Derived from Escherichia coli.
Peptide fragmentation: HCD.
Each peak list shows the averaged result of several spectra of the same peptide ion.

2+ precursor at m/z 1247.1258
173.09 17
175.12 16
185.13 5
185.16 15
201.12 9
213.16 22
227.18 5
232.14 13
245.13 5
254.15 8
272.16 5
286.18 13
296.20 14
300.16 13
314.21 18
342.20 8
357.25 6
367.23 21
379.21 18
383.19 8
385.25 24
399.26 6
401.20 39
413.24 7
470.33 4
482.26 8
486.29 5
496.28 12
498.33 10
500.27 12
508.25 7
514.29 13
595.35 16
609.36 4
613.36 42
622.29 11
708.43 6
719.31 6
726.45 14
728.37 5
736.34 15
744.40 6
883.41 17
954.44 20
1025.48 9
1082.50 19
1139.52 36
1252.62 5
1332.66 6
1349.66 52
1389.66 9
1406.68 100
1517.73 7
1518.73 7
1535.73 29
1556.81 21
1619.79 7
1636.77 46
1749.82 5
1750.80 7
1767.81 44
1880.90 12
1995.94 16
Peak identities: y1 (175.12) | y2 (232.14) | y3 (379.21) | y4 (508.25) | y5 (622.29) | y6 (736.34) | y7 (883.41) | y8 (954.44) | y9 (1025.48) | y10 (1082.50) | y11 (1139.52) | y12 (1252.62) | y13 (1349.66) | y14 (1406.68) | y15 (1535.73) | y16 (1636.77) | y17 (1767.81) | y18 (1880.90) | y19 (1995.94) | b2 (213.16) | b3 (314.21) | b4 (385.25) | b5 (498.33) | b6 (613.36) | y6-NH3 (719.31) | y14-NH3 (1389.66) | y17-H2O (1749.82) | y17-NH3 (1750.80) | b3-H2O (296.20) | b4-H2O (367.23) | b6-H2O (595.35) | b7-H2O (708.43) | a2 (185.16) | a4 (357.25) | a5 (470.33) | internal-TA (173.09) | internal-AL (185.13) | internal-VT (201.12) | internal-IM (245.13) | internal-VTA-H2O (254.15) | internal-VTA (272.16) | internal-TAL (286.18) | internal-ALD (300.16) | internal-LDI (342.20) | internal-TALD (401.20) | internal-ALDI (413.24)
Proposed peptide: IVTALDIMTEGPLGGAAFNNEFGR
How sure: almost certain, 99%
Mods: none
Molecular formula: C110H173N29O35S
Bond coverage: 22 of 23
Source protein: Phosphoribosylformylglycinamidine synthase (purL, P15254)
Taxon: Escherichia coli
Residues the ladder does not order: I1-V2